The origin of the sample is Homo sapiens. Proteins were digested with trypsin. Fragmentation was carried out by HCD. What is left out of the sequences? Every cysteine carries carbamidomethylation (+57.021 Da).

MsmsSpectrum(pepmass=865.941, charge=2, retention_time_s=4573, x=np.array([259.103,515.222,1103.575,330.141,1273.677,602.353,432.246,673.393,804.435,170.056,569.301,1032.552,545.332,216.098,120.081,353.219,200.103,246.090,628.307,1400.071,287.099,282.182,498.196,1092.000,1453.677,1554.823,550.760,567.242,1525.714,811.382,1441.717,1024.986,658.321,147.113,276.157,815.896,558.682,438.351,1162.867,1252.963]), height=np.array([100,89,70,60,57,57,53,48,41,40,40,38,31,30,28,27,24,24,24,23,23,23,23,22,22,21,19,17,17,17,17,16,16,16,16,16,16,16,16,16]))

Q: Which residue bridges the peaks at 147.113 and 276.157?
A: They sit 129.044 apart, and that matches glutamate (E) (residue mass 129.043).

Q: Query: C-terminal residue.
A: Residue: lysine (K).

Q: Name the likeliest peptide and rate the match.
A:
- [Carbamyl]-SGAAQGLAEVMAGLGVEK	confident

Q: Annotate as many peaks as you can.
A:
147.113 y_1
276.157 y_2
432.246 y_4
545.332 y_5
602.353 y_6
673.393 y_7
804.435 y_8
1032.552 y_10
1103.575 y_11
1273.677 y_13
259.103 b_3
330.141 b_4
515.222 b_6
628.307 b_7
170.056 b_2-H2O
498.196 b_6-NH3
200.103 int. AQ

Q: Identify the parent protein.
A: Stalled ribosome sensor GCN1 (GCN1, Q92616), residues 1714 to 1731.

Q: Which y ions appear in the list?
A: y1, y2, y4, y5, y6, y7, y8, y10, y11 and y13.

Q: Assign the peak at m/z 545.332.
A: The annotation at m/z 545.332 is y_5, which stands for the last 5 residues (LGVEK), charge 1+.

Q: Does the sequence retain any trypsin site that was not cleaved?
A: None.